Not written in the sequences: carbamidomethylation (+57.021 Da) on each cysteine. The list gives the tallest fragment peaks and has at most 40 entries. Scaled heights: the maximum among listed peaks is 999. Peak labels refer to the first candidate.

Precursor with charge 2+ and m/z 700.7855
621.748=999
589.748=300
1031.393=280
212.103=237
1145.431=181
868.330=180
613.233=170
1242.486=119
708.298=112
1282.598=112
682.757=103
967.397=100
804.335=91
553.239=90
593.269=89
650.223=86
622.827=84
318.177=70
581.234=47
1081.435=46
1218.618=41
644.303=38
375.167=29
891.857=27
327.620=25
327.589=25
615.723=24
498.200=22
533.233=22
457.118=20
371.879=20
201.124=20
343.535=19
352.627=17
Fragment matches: 318.177: y3 +GNK, 593.269: y5 +QM[+15.9949], 708.298: y6 +D, 868.330: y7 +C, 1031.393: y8 +Y, 1145.431: y9 +N, 1242.486: y10 +P, 621.748: y10^2, 533.233: b5, 644.303: y6-CH4SO, 804.335: y7-CH4SO, 967.397: y8-CH4SO, 1081.435: y9-CH4SO, 589.748: y10-CH4SO^2, 613.233: y10-NH3^2, 212.103: int PN, 375.167: int PNY, 650.223: int PNYCD
Putative peptide: SAPNYCDQM[+15.9949]GNK (prob. 99%)
Elemental formula: C55H85N17O22S2
Calculated monoisotopic mass: 1399.5497 Da
Precursor error: +4.8 ppm
Matched intensity: 82%
From protein: Serine/threonine-protein phosphatase 5 (PPP5C, P53041)
Organism: Homo sapiens
Neutral mass: 1399.556 Da

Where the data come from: The origin of the sample is Homo sapiens. Sample conditions: run type: fraction series; material: cell lysate tryptic digest; method: 2D SCX-RP UHPLC-MS/MS, short gradients; fraction: SCX 10 mM salt step. Fragmentation: HCD.